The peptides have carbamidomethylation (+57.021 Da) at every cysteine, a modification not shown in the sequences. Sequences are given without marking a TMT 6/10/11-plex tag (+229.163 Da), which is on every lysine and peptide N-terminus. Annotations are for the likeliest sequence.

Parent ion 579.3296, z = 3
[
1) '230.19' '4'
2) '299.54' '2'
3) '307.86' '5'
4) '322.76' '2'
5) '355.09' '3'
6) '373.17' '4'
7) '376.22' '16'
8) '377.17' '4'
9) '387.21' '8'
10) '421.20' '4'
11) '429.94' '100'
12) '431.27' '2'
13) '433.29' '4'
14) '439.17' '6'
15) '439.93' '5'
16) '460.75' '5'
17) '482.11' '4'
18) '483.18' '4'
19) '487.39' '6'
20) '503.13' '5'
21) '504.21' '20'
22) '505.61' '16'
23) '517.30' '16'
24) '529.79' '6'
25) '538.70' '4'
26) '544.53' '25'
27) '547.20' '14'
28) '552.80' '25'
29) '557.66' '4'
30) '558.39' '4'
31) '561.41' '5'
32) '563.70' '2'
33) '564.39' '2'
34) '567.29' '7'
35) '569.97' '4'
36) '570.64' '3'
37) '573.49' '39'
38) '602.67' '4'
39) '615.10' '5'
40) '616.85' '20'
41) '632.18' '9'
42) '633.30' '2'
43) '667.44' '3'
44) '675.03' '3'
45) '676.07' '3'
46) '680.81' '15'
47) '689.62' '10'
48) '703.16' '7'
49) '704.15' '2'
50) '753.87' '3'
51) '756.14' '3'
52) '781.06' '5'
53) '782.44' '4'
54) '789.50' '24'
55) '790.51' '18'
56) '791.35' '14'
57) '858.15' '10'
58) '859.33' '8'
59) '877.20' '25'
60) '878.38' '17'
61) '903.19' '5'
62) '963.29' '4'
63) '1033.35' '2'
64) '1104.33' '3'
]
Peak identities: y1 376.22, y1 isotope 377.17, b5++ 460.75, y6++ 482.11, y2 504.21, b6++ 517.30, y7++ 547.20, b7++ 552.80, p-H2O+++ 573.49, b8++ 616.85, y3 632.18, y3 isotope 633.30, b9++ 680.81, y9++ 689.62, y4 703.16, y4 isotope 704.15, b6 1033.35, b7 1104.33
Proposed peptide: EREEFLAQQK
Posterior probability: 99%
Modified residues: only the fixed ones | Chemical formula: C71[13C]8H128N18[15N]2O23 | Calculated mass: 1734.9670 Da | Precursor mass error: -0.0 ppm | Share of listed intensity explained: 35% | Bond coverage: 8 of 9 | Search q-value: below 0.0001

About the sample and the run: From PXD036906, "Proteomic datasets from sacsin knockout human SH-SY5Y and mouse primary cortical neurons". Species of origin: Mus musculus. Proteolysis was carried out with trypsin. Fragmentation: CID. Fragments were measured at unit resolution, so match them within 0.5 m/z.